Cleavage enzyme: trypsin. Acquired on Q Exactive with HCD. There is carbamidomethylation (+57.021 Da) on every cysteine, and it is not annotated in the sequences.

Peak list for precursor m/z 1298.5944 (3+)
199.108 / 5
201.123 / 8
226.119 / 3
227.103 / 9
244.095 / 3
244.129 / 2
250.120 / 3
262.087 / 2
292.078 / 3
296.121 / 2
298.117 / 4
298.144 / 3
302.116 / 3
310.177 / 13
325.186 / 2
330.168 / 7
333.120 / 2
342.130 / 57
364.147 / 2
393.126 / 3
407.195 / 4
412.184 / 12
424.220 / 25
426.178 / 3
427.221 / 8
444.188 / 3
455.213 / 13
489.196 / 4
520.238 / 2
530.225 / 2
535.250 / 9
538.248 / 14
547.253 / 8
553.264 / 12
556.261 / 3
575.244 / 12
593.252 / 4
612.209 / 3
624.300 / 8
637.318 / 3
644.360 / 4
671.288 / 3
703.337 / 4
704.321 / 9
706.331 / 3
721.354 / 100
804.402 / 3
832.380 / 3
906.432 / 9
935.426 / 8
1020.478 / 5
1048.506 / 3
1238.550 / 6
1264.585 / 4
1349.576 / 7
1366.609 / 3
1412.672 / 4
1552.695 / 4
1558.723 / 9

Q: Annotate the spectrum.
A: SL internal 201.123 | b2-H2O 226.119 | b2-NH3 227.103 | EN internal 244.095 | b2 244.129 | TC internal 262.087 | CM internal 292.078 | y2 310.177 | b3-H2O 325.186 | ITD internal 330.168 | W[+31.9898]N internal 333.120 | PED internal 342.130 | TCM internal 393.126 | y3-NH3 407.195 | PAEN internal 412.184 | y3 424.220 | EWQ-H2O internal 426.178 | EWQ internal 444.188 | PEDI internal 455.213 | FPED internal 489.196 | y4-H2O 535.250 | y4 553.264 | PEDIT internal 556.261 | PAENY internal 575.244 | y5 624.300 | b6 644.360 | y6-H2O 703.337 | y6-NH3 704.321 | b12++ 706.331 | y6 721.354 | b7 804.402 | y7-NH3 832.380 | y8 906.432 | b8 935.426 | y9 1020.478 | b9 1048.506 | y10 1238.550 | b11 1264.585 | y11-NH3 1349.576 | y11 1366.609 | y12 1552.695 | b13 1558.723

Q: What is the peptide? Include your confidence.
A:
1. DKVSLTCMITDFFPEDITVEWQW[+31.9898]NGQPAENYK: 0.90